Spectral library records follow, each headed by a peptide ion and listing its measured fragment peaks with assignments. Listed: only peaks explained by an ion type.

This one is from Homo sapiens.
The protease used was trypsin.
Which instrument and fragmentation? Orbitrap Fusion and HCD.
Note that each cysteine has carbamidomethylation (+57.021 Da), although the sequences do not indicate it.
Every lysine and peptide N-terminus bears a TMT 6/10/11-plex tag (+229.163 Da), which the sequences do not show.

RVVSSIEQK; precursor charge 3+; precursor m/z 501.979
[230.170,1.000] (tag ion);[633.375,0.731] (y3);[504.333,0.697] (y2);[376.275,0.692] (y1);[487.307,0.328] (y2-NH3);[379.739,0.309] (b5(2+));
[758.470,0.252] (b5);[741.443,0.244] (b5-NH3);[730.475,0.191] (a5);[468.312,0.176] (b2-NH3);[654.413,0.153] (b4-NH3);[843.560,0.152] (a6);
[615.364,0.149] (y3-H2O);[1000.596,0.146] (b7);[567.380,0.145] (b3-NH3);[193.639,0.139] (b1(2+));[436.280,0.124] (b6(2+));[746.458,0.115] (y4);
[972.602,0.107] (a7);[495.975,0.106] (parent-H2O(3+));[336.223,0.100] (b4(2+));[871.553,0.087] (b6);[564.831,0.083] (b8(2+));[370.733,0.083] (b5-H2O(2+));
[740.461,0.076] (b5-H2O);[854.528,0.058] (b6-NH3);[244.157,0.058] (y2-NH3(2+))
Certainty: 0.99

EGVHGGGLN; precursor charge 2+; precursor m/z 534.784
[515.302,1.000] (b3);[412.216,0.899] (b7(2+));[110.071,0.849] (imm H);[383.705,0.780] (b6(2+));[230.170,0.689] (tag ion);[326.684,0.547] (b4(2+));
[355.195,0.485] (b5(2+));[487.307,0.407] (a3);[416.234,0.260] (b2);[133.061,0.258] (y1);[652.361,0.135] (b4);[624.366,0.126] (a4);
[359.212,0.085] (b1);[143.118,0.079] (internal GL-CO);[823.425,0.078] (b7);[554.267,0.057] (y6);[309.130,0.057] (internal HGGG);[526.271,0.049] (parent-NH3(2+));
[766.405,0.049] (b6);[171.112,0.045] (internal GL);[195.087,0.045] (internal HG);[252.109,0.043] (internal HGG);[246.145,0.042] (y2);[403.210,0.040] (b7-H2O(2+));
[285.155,0.039] (y3-H2O);[172.071,0.039] (internal GGG);[229.118,0.038] (y2-NH3);[795.430,0.032] (a7);[388.239,0.032] (a2);[374.700,0.030] (b6-H2O(2+));
[537.241,0.028] (y6-NH3)
Certainty: 0.99